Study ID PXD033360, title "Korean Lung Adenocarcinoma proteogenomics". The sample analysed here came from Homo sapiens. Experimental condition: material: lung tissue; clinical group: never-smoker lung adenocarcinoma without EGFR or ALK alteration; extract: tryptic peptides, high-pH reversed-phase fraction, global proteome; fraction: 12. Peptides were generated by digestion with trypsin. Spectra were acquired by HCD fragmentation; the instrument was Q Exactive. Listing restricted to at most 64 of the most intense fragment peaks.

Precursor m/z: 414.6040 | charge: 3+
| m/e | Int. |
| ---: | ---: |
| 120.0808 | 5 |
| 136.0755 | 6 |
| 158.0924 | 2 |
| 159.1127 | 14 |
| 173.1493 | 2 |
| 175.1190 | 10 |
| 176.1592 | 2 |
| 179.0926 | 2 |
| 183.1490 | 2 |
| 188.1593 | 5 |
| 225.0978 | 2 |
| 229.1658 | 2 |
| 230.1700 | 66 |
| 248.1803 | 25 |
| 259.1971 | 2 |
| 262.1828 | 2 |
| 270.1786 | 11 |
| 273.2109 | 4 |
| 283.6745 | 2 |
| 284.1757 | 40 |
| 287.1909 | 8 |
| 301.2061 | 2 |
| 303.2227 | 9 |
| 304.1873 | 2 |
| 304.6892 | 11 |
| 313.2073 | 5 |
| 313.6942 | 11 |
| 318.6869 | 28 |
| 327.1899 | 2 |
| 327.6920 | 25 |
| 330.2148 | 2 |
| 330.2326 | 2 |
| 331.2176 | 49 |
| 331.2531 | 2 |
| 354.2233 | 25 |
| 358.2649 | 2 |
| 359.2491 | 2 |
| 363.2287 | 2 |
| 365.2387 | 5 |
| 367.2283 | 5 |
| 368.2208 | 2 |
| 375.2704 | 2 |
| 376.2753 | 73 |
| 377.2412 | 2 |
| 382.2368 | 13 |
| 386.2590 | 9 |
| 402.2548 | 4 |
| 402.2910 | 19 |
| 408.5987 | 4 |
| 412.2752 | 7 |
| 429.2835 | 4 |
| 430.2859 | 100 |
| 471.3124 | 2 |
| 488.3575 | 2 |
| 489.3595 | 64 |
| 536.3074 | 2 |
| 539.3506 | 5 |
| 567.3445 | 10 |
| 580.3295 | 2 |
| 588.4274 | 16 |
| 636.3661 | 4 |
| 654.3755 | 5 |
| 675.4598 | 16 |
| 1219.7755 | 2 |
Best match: [TMT6plex]-TVHSVIK[TMT6plex]
Reliability: secure
Modified residues: a TMT 6/10/11-plex tag on the N-terminus and a TMT 6/10/11-plex tag on K7 | Calculated monoisotopic mass: 1240.7909 Da | Precursor mass error: -0.6 ppm | Explained intensity: 71% | Backbone bonds with an ion: 6 of 6 | Protein's organism: Homo sapiens | Precursor neutral mass: 1240.790 Da
Annotated peaks:
| m/z | ion |
|---|---|
| 430.2859 | b2 |
| 376.2753 | y1 |
| 230.1700 | whole tag |
| 489.3595 | y2 |
| 331.2176 | b1 |
| 284.1757 | b3^2 |
| 318.6869 | b4-H2O^2 |
| 327.6920 | b4^2 |
| 402.2910 | a2 |
| 675.4598 | y4 |
| 588.4274 | y3 |
| 567.3445 | b3 |
| 303.2227 | a1 |
| 412.2752 | b2-H2O |
| 654.3755 | b4 |
| 539.3506 | a3 |
| 636.3661 | b4-H2O |
| 408.5987 | precursor-H2O^3 |
| 225.0978 | int HS |
| 359.2491 | y1-NH3 |
| 358.2649 | y1-H2O |
| 368.2208 | b5-H2O^2 |